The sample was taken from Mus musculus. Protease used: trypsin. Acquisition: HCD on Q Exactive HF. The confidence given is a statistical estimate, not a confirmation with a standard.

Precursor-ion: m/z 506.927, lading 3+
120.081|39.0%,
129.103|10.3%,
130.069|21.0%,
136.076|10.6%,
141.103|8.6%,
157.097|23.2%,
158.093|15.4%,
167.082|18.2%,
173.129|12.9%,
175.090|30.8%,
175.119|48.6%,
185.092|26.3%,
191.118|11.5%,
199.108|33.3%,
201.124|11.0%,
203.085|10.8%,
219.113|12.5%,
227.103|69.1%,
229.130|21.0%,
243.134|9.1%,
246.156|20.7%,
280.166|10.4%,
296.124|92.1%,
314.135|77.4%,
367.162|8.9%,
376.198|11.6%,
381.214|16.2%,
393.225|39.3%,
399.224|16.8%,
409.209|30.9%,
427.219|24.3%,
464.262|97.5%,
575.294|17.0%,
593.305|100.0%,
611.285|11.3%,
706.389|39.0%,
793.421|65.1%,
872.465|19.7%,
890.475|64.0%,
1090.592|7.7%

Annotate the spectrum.
175.119 = y1 +R; 246.156 = y2 +A; 393.225 = y3 +F; 464.262 = y4 +A; 593.305 = y5 +E; 706.389 = y6 +L; 793.421 = y7 +S; 890.475 = y8 +P; 1090.592 = y10 +SI; 203.085 = b2 +MA; 158.093 = y1-NH3; 229.130 = y2-NH3; 376.198 = y3-NH3; 575.294 = y5-H2O; 872.465 = y8-H2O; 611.285 = b6-H2O; 175.090 = a2; 157.097 = int. PS-CO; 167.082 = int. PS-H2O; 173.129 = int. SI-CO; 185.092 = int. PS; 191.118 = int. AF-CO; 199.108 = int. PE-CO; 201.124 = int. SI; 219.113 = int. AF; 227.103 = int. PE; 243.134 = int. LE; 296.124 = int. PES-H2O; 314.135 = int. PES; 427.219 = int. PESI; 120.081 = Imm-F

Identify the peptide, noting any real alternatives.
MAPESIPSLEAFAR, probability 99%

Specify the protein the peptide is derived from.
Surfactant protein C (Sftpc, P21841), residues 126 to 139.